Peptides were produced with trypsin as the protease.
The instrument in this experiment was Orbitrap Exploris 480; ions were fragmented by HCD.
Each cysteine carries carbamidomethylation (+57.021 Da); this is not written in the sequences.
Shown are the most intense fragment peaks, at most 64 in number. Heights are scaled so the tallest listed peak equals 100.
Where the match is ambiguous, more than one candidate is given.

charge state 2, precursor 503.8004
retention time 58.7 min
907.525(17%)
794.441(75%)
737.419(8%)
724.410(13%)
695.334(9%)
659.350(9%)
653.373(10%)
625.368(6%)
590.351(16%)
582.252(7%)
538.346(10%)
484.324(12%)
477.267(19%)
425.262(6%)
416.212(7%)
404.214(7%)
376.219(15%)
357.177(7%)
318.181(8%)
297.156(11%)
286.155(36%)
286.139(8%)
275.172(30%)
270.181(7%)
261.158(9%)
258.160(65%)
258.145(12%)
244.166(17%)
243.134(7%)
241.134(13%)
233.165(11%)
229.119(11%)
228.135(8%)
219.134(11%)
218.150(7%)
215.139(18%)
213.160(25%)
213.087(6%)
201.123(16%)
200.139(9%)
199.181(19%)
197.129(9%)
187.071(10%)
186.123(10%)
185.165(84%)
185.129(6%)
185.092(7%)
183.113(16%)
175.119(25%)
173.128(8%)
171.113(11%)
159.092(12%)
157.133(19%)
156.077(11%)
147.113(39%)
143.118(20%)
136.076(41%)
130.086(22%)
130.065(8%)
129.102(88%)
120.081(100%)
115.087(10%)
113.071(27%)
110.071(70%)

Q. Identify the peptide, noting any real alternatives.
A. VLGFLTTQK
ID confidence: almost certain, 99%

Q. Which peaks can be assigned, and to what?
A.
mz,ion
147.113,y1
275.172,y2
376.219,y3
477.267,y4
590.351,y5
737.419,y6
794.441,y7
907.525,y8
213.160,b2
270.181,b3
129.102,y1-H2O
130.086,y1-NH3
258.145,y2-NH3
185.165,a2
318.181,int(LGF)
120.081,imm. F
Likely co-fragmented peptide: QVEGEGLAADLLHR, 3+, precursor 503.27. Ions: y1 175.119, b2 228.135, b3 357.177, y3 425.262, y4 538.346, y5 653.373, y6 724.410